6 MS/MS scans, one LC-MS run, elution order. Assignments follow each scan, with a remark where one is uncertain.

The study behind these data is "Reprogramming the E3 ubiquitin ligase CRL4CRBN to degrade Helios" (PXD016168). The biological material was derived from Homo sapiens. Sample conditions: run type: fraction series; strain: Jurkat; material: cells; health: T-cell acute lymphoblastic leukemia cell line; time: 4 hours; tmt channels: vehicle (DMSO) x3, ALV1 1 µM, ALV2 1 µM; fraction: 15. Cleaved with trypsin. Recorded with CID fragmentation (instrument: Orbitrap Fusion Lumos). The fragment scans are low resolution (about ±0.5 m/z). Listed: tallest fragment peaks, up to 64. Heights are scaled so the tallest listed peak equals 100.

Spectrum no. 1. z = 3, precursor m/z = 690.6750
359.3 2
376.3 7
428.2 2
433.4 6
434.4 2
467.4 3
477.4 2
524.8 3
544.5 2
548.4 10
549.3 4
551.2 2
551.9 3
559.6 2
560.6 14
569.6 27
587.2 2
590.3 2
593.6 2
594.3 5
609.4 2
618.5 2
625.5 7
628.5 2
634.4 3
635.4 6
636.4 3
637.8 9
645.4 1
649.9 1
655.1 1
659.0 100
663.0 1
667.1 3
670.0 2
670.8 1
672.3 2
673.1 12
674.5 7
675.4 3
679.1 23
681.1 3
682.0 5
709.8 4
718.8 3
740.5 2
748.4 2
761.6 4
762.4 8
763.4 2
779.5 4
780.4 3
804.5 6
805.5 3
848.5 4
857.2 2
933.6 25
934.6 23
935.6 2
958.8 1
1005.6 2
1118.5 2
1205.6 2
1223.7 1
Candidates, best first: {"(tmt)-MNESLEPSSSSGSN(deam)GK(tmt)": "95%"}
Mods: a TMT 6/10/11-plex tag on the N-terminus, deamidation on N14 and a TMT 6/10/11-plex tag on K16
Precursor error: +2.1 ppm
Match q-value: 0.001
Source protein: Ras-related protein Rab-3D (RAB3D, O95716)
Species: Homo sapiens
Ion assignments:
m/z 569.6: y10++
m/z 933.6: b6
m/z 560.6: y10-H2O++
m/z 548.4: y3
m/z 637.8: b10-H2O++ or b10-NH3++
m/z 376.3: y1
m/z 635.4: y4
m/z 433.4: y2
m/z 804.5: b5
m/z 848.5: y7-H2O
m/z 779.5: y6
m/z 549.3: y3 M+1
m/z 636.4: y4 M+1
m/z 805.5: b5 M+1
m/z 618.5: y4-NH3
m/z 434.4: y2 M+1

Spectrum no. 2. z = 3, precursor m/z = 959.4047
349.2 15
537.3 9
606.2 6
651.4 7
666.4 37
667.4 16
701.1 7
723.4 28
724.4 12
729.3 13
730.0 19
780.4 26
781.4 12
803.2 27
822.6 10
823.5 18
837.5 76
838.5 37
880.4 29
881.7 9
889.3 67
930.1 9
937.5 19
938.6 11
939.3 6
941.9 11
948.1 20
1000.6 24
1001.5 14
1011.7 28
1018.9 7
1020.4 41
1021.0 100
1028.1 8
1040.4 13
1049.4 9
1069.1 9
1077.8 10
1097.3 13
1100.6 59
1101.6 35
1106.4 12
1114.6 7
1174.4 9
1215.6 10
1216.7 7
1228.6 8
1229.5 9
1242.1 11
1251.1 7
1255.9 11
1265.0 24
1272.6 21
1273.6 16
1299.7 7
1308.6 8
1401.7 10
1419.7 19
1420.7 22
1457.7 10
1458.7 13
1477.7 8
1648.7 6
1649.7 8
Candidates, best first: {"(tmt)-GSYGGGDGGYN(deam)GFGGDGGNYGGGPGYSSR": "95%"}
Mods: a TMT 6/10/11-plex tag on the N-terminus and deamidation on N11
Precursor error: +0.5 ppm
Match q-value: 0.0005
Source protein: Heterogeneous nuclear ribonucleoprotein A3 (HNRNPA3, P51991)
Species: Homo sapiens
Ion assignments:
m/z 837.5: y9
m/z 889.3: y19++
m/z 1100.6: b10
m/z 1020.4: b20++
m/z 838.5: y9 M+1
m/z 666.4: y6
m/z 1101.6: b10 M+1
m/z 1011.7: b20-H2O++
m/z 723.4: y7
m/z 803.2: y17++
m/z 780.4: y8
m/z 1265.0: b26++
m/z 1000.6: y10
m/z 1272.6: b12
m/z 1419.7: b13
m/z 937.5: b9
m/z 823.5: b7
m/z 1273.6: b12 M+1
m/z 667.4: y6 M+1
m/z 349.2: y3
m/z 1001.5: y10 M+1
m/z 729.3: y16++
m/z 1458.7: b14-H2O
m/z 1106.4: b23++
m/z 724.4: y7 M+1
m/z 781.4: y8 M+1
m/z 938.6: b9 M+1
m/z 1077.8: b22++
m/z 1457.7: y16
m/z 1215.6: b11
m/z 822.6: y18-H2O++
m/z 1401.7: b13-H2O
m/z 537.3: b3
m/z 1049.4: b21++
m/z 930.1: b19-H2O++
m/z 1228.6: y13
m/z 1114.6: y11
m/z 1216.7: b11 M+1
m/z 701.1: y15++
m/z 651.4: b5
m/z 1648.7: b16

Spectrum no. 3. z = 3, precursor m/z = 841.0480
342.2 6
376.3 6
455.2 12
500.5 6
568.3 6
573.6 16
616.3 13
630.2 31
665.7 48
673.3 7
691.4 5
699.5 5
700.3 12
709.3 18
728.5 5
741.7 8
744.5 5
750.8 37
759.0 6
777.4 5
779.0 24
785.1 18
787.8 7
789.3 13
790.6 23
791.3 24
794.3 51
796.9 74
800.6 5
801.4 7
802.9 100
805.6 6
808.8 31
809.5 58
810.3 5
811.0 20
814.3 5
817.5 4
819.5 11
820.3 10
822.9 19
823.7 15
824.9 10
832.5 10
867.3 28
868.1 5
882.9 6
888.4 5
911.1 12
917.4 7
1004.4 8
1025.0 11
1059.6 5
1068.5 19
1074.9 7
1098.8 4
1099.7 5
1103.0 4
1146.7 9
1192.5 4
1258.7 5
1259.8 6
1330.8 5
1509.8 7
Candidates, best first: {"(tmt)-SVSTSSPAGAAIASTSGASNNSSS(ph)N": "35%", "(tmt)-SVSTSSPAGAAIASTSGASNNSS(ph)SN": "35%", "(tmt)-SVSTSSPAGAAIASTSGASNNS(ph)SSN": "15%"}
Localization is not certain.
Source protein: Serine/threonine-protein kinase tousled-like 2 (TLK2, Q86UE8)
Species: Homo sapiens
Ion assignments (best match):
m/z 802.9: b16++
m/z 794.3: b16-H2O++
m/z 665.7: b13++
m/z 630.2: b12++
m/z 808.8: parent-H3PO4+++
m/z 867.3: b18++
m/z 1068.5: b22++
m/z 822.9: b17-H2O++ or b17-NH3++
m/z 709.3: b14++
m/z 573.6: b11++
m/z 789.3: y7
m/z 819.5: y9-H3PO4
m/z 1004.4: y10
m/z 917.4: y9
m/z 376.3: y4-H3PO4
m/z 1258.7: b12
m/z 1192.5: y12

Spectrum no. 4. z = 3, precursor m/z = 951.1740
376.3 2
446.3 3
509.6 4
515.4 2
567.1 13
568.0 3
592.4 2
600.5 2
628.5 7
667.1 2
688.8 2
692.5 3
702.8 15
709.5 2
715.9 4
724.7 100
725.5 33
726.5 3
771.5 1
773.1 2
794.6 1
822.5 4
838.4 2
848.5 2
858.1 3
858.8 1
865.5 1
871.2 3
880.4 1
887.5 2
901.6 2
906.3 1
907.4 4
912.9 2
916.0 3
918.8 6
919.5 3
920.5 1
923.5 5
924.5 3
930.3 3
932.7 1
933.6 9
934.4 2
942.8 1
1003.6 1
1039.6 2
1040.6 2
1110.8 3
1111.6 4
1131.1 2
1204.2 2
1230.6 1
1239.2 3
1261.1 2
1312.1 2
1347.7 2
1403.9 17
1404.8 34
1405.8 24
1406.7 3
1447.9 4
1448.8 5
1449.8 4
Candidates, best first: {"(tmt)-TDVK(tmt)DDLSDPPVASSC(cam)ISEK(tmt) as its M+1 isotope": "99%"}
Mods: a TMT 6/10/11-plex tag on the N-terminus, a TMT 6/10/11-plex tag on K4, carbamidomethylation on C16 and a TMT 6/10/11-plex tag on K20
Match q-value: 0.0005
Source protein: Spindle and kinetochore-associated protein 3 (SKA3, Q8IX90)
Species: Homo sapiens
Ion assignments:
m/z 724.7: b9++
m/z 1403.9: y11
m/z 702.8: y11++
m/z 567.1: b6++
m/z 1447.9: b9
m/z 509.6: b5++
m/z 1110.8: y8
m/z 446.3: b2
m/z 871.2: b12++
m/z 592.4: y3

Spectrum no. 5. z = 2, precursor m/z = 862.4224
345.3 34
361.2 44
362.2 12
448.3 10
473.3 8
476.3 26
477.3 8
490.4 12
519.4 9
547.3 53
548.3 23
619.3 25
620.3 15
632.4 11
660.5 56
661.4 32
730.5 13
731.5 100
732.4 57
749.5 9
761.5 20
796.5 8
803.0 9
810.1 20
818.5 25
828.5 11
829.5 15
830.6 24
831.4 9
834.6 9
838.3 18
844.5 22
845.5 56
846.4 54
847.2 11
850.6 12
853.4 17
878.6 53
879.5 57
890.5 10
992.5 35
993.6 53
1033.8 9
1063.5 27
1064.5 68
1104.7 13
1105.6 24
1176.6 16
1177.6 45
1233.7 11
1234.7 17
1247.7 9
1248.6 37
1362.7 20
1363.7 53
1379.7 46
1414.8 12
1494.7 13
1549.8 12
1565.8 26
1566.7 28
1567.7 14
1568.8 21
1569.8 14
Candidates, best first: {"(tmt)-DMALAFPEEEWR as its M+1 isotope": "99%"}
Mods: a TMT 6/10/11-plex tag on the N-terminus
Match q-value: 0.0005
Source protein: Zinc finger and SCAN domain-containing protein 25 (ZSCAN25, Q6NSZ9)
Species: Homo sapiens
Ion assignments:
m/z 731.5: b5
m/z 732.4: b5 M+1
m/z 660.5: b4
m/z 845.5: y6
m/z 878.6: b6
m/z 547.3: b3
m/z 361.2: y2
m/z 992.5: y7
m/z 345.3: b1
m/z 661.4: b4 M+1
m/z 1063.5: y8
m/z 476.3: b2
m/z 619.3: y4
m/z 548.3: b3 M+1
m/z 1362.7: b10
m/z 1176.6: y9
m/z 730.5: y5-H2O
m/z 1104.7: b8
m/z 490.4: y3
m/z 850.6: a6
m/z 362.2: y2 M+1
m/z 828.5: y6-NH3
m/z 1233.7: b9
m/z 632.4: a4
m/z 448.3: a2
m/z 1247.7: y10
m/z 519.4: a3
m/z 477.3: b2 M+1
m/z 473.3: y3-NH3

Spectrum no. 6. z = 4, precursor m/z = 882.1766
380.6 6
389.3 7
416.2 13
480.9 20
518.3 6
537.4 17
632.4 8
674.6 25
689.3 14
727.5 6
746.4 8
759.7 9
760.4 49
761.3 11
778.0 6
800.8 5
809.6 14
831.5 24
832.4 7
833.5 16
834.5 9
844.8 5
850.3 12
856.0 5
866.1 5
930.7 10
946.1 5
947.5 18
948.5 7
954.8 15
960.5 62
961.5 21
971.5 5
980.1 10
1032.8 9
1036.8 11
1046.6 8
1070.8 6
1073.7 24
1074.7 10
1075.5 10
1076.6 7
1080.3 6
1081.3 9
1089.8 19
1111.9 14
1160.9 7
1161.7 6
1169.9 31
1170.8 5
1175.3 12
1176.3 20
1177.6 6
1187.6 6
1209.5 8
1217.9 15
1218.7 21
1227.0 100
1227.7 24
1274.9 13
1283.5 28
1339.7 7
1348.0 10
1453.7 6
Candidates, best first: {"(tmt)-DTEGGAAEINC(cam)NGVIEVINYTQNSNNETLR as its M+1 isotope": "98%"}
Mods: a TMT 6/10/11-plex tag on the N-terminus and carbamidomethylation on C11
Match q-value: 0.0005
Source protein: SRSF protein kinase 1 (SRPK1, Q96SB4)
Species: Homo sapiens
Ion assignments:
m/z 1227.0: y21++
m/z 960.5: b8
m/z 760.4: b6
m/z 1169.9: y20++
m/z 1283.5: y22++
m/z 674.6: b11++
m/z 831.5: b7
m/z 1073.7: b9
m/z 961.5: b8 M+1
m/z 1089.8: y19++
m/z 947.5: y8
m/z 833.5: y7
m/z 954.8: y16++
m/z 1217.9: y21-H2O++
m/z 689.3: b5
m/z 809.6: b14++
m/z 1175.3: b20++
m/z 761.3: b6 M+1
m/z 1036.8: b18++
m/z 1074.7: b9 M+1
m/z 1348.0: y23++
m/z 980.1: b17++
m/z 930.7: b16++
m/z 1032.8: y18++
m/z 834.5: y7 M+1
m/z 632.4: y5 or b4
m/z 746.4: y6
m/z 948.5: y8 M+1
m/z 1339.7: y11
m/z 389.3: y3
m/z 832.4: b7 M+1
m/z 1453.7: y12
m/z 1187.6: b10
m/z 727.5: y12++
m/z 518.3: y4
m/z 866.1: b15++